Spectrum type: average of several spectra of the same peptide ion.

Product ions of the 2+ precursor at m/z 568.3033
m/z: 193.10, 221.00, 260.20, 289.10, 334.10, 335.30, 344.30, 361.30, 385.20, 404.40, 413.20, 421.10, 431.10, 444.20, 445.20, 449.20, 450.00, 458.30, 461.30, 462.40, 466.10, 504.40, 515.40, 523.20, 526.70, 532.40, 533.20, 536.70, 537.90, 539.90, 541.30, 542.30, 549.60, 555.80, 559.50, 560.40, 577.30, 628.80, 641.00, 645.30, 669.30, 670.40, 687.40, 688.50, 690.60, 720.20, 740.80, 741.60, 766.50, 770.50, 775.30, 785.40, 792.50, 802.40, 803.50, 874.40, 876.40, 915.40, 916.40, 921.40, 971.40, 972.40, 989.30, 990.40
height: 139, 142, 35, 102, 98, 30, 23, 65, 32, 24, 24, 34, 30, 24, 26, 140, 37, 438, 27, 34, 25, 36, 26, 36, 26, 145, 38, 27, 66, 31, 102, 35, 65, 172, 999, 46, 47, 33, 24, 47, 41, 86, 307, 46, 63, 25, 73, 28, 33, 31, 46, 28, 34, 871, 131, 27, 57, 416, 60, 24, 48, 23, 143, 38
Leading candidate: GYLDQPTTIK [confident, 99%]
Chemical formula: C51H82N12O17
Intensity explained: 59%
Backbone bonds with an ion: 8 of 9
Taxon: Schizosaccharomyces pombe
Order taken from the database: G1-Y2
Interpreted peaks:
193.10 → a2
221.00 → b2
260.20 → y2
334.10 → b3
361.30 → y3
421.10 → a4
431.10 → b4-H2O
444.20 → y4-H2O
449.20 → b4
458.30 → y8^2+
462.40 → y4
541.30 → y5-H2O
577.30 → b5
669.30 → y6-H2O
670.40 → y6-NH3
687.40 → y6
688.50 → y6 M+1
775.30 → b7
785.40 → y7-NH3
802.40 → y7
803.50 → y7 M+1
876.40 → b8
915.40 → y8
916.40 → y8 M+1
971.40 → b9-H2O
989.30 → b9
990.40 → b9 M+1

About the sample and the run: Organism of origin: Schizosaccharomyces pombe. Precursors were fragmented using CID. Low-resolution MS/MS; allow 0.5 m/z on fragment masses.